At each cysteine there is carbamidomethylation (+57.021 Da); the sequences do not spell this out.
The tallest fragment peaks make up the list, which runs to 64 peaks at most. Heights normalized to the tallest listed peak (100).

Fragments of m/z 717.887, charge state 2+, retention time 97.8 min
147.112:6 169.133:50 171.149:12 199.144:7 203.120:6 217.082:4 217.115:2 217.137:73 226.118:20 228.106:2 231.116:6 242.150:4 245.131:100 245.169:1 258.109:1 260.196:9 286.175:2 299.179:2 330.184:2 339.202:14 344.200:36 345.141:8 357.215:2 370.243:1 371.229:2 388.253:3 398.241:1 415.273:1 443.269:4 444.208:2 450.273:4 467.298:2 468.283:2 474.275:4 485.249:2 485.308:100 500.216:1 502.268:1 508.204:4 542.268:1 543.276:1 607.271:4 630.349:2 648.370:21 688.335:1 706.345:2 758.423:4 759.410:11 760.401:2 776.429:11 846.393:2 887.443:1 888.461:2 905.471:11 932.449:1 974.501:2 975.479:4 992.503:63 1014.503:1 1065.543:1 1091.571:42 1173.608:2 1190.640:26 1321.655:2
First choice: LMVVSEQYPQLK
Est. probability: 99%
PTMs: none; Elemental formula: C65H107N15O19S; Protein: LemA family protein (B9G79_12725, A0A1Z3NA67); Position in protein: 109-120; Observed mass: 1433.759 Da
Peak annotations:
245.131	b2
485.308	y4
217.137	a2
992.503	y8
1091.571	y9
344.200	b3
1190.640	y10
648.370	y5
226.118	internal PQ
339.202	internal PQL
171.149	internal VV-CO
905.471	y7
776.429	y6
759.410	y6-NH3
260.196	y2
345.141	internal SEQ
199.144	internal VV
231.116	internal MV
203.120	internal MV-CO
147.112	y1
217.082	internal SE
242.150	internal QL
508.204	internal SEQY
975.479	y8-NH3
443.269	b4
388.253	y3
330.184	internal MVV
371.229	y3-NH3
467.298	y4-H2O
286.175	internal VVS
468.283	y4-NH3
444.208	internal VSEQ
974.501	y8-H2O
1173.608	y10-NH3
502.268	internal YPQL
370.243	y3-H2O
258.109	internal EQ
932.449	b8-H2O
415.273	a4

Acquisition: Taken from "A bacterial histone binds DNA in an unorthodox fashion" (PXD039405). Recorded for this sample: organism: Bdellovibrio bacteriovorus; material: cells; extract: whole cell extract; method: Q Exactive, HCD, 120 min gradient. The peptides result from digestion with trypsin. These are HCD spectra.